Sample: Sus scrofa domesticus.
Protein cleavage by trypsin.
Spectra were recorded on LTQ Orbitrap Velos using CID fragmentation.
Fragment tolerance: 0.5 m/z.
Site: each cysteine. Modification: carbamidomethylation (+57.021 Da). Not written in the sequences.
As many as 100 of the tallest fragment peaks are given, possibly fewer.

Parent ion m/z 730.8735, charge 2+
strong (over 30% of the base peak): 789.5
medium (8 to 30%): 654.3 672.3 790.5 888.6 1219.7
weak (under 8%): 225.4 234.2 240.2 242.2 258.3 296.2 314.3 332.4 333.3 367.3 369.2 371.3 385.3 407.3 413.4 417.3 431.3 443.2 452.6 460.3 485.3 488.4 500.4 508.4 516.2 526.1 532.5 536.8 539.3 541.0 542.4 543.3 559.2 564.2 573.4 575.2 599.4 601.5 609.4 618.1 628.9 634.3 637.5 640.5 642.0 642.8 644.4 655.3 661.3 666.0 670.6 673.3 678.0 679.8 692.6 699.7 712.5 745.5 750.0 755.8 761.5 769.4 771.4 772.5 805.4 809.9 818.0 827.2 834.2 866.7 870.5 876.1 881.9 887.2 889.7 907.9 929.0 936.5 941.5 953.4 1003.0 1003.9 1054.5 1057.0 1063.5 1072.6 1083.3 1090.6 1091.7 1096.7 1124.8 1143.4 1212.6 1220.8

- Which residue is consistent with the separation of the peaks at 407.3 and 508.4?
  The difference is 101.1, which corresponds to threonine (T), residue mass 101.0.

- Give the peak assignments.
  407.3 y3
508.4 y4
692.6 y6
789.5 y7
888.6 y8
1090.6 y9
1219.7 y10
242.2 b2
371.3 b3
672.3 b5
953.4 b8
1054.5 b9
772.5 y7-NH3
870.5 y8-H2O
1072.6 y9-H2O
654.3 b5-H2O
936.5 b8-NH3
644.4 a5
673.3 b5 M+1
790.5 y7 M+1
889.7 y8 M+1
1091.7 y9 M+1
1220.8 y10 M+1

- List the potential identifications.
  IQEW[Oxidation]VPPSTPYK (0.90)

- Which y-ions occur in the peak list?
  y3, y4, y6, y7, y8, y9 and y10.

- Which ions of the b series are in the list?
  b2, b3, b5, b8 and b9.

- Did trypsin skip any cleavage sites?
  Count: 0.

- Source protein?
  NADH dehydrogenase [ubiquinone] 1 alpha subcomplex subunit 12 (NDUFA12, A0A4X1SJF2), residues 134 to 145.